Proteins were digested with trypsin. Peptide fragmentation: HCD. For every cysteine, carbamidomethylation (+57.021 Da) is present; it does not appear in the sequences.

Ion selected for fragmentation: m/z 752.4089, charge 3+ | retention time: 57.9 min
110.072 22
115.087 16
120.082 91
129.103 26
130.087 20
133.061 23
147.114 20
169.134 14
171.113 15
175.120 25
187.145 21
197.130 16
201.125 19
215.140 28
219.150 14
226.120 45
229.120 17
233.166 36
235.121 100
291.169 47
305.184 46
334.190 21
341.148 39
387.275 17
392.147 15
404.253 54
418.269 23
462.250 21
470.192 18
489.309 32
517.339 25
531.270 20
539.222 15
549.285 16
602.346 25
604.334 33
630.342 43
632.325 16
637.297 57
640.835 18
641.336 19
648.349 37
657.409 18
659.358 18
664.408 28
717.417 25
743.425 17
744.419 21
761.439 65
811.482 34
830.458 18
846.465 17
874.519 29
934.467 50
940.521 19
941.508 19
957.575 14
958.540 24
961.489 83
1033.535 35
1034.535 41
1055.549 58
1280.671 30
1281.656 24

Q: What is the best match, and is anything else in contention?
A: PHVQSVLLTPQDEFFILGSK (confidence 99%)

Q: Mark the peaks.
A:
147.114 y1
291.169 y3
404.253 y4
517.339 y5
664.408 y6
811.482 y7
940.521 y8
1055.549 y9
1280.671 y11
640.835 y11++
235.121 b2
334.190 b3
462.250 b4
549.285 b5
648.349 b6
761.439 b7
874.519 b8
129.103 y1-H2O
130.087 y1-NH3
632.325 y11-NH3++
531.270 b5-H2O
630.342 b6-H2O
743.425 b7-H2O
958.540 b9-NH3
171.113 int LG
187.145 int LT-CO
197.130 int LT-H2O
215.140 int LT
226.120 int PQ
341.148 int PQD
392.147 int DEF
470.192 int PQDE
539.222 int DEFF
110.072 imm(H)
120.082 imm(F)
641.336 y11++ M+1

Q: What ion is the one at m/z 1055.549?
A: The identity of the m/z 1055.549 peak is y9: the last 9 residues (DEFFILGSK), charge 1+.

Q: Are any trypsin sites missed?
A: There are none.

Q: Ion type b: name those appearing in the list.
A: b2, b3, b4, b5, b6, b7 and b8.